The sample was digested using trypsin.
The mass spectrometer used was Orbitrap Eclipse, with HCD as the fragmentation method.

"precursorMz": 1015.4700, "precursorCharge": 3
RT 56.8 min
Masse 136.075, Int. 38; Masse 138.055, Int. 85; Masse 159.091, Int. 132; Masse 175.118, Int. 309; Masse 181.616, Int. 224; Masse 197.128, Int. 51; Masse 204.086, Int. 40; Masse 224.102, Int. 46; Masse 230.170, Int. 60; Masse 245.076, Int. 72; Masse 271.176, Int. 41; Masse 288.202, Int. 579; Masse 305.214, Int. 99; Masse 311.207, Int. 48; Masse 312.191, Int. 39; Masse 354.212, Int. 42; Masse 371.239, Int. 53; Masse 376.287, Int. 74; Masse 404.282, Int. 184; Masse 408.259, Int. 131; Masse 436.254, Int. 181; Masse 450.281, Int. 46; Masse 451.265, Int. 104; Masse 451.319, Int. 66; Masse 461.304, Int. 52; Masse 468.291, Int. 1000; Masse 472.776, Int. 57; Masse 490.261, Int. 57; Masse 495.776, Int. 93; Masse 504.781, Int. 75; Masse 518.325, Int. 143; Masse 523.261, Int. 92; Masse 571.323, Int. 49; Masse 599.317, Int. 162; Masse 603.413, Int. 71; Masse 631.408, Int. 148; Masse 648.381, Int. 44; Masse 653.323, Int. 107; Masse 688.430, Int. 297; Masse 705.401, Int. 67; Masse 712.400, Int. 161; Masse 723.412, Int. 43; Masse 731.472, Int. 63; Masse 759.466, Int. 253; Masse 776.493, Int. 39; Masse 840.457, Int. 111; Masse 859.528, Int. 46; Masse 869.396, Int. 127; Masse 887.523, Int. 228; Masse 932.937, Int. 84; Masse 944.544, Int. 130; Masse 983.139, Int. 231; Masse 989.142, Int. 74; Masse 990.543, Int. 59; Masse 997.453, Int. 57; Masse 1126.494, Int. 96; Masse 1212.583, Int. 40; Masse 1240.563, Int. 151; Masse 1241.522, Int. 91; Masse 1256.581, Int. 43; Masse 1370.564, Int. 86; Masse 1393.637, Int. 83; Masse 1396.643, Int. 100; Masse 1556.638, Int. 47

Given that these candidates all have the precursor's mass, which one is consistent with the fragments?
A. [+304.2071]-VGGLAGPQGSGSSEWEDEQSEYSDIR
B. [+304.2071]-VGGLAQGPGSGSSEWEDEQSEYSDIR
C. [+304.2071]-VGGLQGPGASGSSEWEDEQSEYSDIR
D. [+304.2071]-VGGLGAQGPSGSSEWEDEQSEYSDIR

[+304.2071]-VGGLGAQGPSGSSEWEDEQSEYSDIR, candidate D.

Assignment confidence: almost certain
Peak labels: 288.202 = y2, 175.118 = y1, 688.430 = b5, 759.466 = b6, 887.523 = b7, 404.282 = b1, 631.408 = b4, 518.325 = b3, 159.091 = immonium W, 944.544 = b8, 869.396 = y7, 653.323 = y5, 305.214 = tag ion, 1126.494 = y9, 1241.522 = y10, 1370.564 = y11, 376.287 = a1, 245.076 = ED internal, 603.413 = a4, 731.472 = a6, 997.453 = y8, 490.261 = y4, 461.304 = b2, 1556.638 = y12, 859.528 = a7, 271.176 = y2-NH3, 136.075 = immonium Y